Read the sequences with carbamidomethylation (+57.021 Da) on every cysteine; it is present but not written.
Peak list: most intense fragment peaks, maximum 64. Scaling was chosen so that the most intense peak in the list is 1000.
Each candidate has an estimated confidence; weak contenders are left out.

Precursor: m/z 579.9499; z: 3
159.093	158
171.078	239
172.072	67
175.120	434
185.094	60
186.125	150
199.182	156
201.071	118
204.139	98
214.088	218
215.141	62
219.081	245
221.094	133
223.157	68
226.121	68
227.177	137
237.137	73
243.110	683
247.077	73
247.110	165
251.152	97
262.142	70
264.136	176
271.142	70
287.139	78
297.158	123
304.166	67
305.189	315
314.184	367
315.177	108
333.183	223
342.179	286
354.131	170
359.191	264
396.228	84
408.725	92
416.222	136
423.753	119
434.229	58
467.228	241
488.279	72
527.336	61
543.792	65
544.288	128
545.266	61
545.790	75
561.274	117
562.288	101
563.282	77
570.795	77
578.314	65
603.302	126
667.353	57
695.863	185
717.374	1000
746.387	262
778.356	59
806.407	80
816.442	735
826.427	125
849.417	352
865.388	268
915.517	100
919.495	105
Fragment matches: 175.120 y_1+, 746.387 y_13++, 219.081 a_2+, 695.863 y_12++, 603.302 y_10++, 423.753 y_7++, 545.790 y_9++, 247.077 b_2+, 488.279 y_8++, 527.336 y_5+, 667.353 y_11++
Peptide: DMTGKDDEYRPAAIR
Probability: 0.99
Other candidates: -
Mods: none; Theoretical neutral mass: 1736.8152 Da; Matched intensity: 16%; Backbone bonds with an ion: 9 of 14; Protein match: Coatomer subunit gamma (copg1, Q9NKX3); Precursor neutral mass: 1736.828 Da
Probably mixed in: AGNVVHLYER, 2+, precursor 579.31. Ions: 243.110 b_3+, 304.166 y_2+, 342.179 b_4+, 467.228 y_3+, 578.314 b_6+, 717.374 y_5+, 816.442 y_6+, 915.517 y_7+

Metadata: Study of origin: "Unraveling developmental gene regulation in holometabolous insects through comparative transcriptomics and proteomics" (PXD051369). Origin (species): Bombyx mori. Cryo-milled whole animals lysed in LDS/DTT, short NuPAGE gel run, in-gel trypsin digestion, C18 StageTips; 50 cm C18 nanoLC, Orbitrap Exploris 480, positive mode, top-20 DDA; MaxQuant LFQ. The sample: material: whole animal; time: egg, freshly laid (white); stage: egg. Protein digestion was performed with trypsin. How were the spectra acquired? On Orbitrap Exploris 480, using HCD.